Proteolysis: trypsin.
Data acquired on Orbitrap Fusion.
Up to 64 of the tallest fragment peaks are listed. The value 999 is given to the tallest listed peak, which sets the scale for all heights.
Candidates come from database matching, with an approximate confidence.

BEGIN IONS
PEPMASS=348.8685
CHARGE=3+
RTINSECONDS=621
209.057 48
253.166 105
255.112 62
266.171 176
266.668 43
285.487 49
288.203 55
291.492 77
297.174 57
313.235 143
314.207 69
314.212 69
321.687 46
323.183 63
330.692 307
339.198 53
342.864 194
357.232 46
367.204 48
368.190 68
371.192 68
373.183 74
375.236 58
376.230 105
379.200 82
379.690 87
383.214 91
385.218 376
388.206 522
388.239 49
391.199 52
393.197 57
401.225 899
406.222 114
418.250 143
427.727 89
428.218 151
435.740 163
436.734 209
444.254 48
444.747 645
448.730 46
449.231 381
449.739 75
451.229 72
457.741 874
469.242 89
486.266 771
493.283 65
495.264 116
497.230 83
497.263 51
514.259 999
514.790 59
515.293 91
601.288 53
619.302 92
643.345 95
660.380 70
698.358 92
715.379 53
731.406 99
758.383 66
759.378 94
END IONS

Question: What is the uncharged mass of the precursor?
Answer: Neutral mass = 3 × (m/z − 1.00728) = 1043.584 Da.

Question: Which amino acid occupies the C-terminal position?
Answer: Arginine, R.

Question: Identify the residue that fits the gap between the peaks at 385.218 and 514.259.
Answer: The two peaks differ by 129.041; this matches glutamate (E), residue mass 129.043.

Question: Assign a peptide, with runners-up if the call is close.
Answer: IRDEISRR
Reliability: very strong

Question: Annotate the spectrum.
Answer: 418.250 y3, 266.171 y4 2+, 660.380 y5, 330.692 y5 2+, 388.206 y6 2+, 385.218 b3, 514.259 b4, 435.740 b7 2+, 401.225 y3-NH3, 643.345 y5-NH3, 321.687 y5-H2O 2+, 758.383 y6-NH3, 379.200 y6-H2O 2+, 379.690 y6-NH3 2+, 457.741 y7-NH3 2+, 253.166 b2-NH3, 367.204 b3-H2O, 368.190 b3-NH3, 497.230 b4-NH3, 486.266 a4, 342.864 precursor-H2O 3+

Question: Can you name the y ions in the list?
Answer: y3, y4, y5 and y6.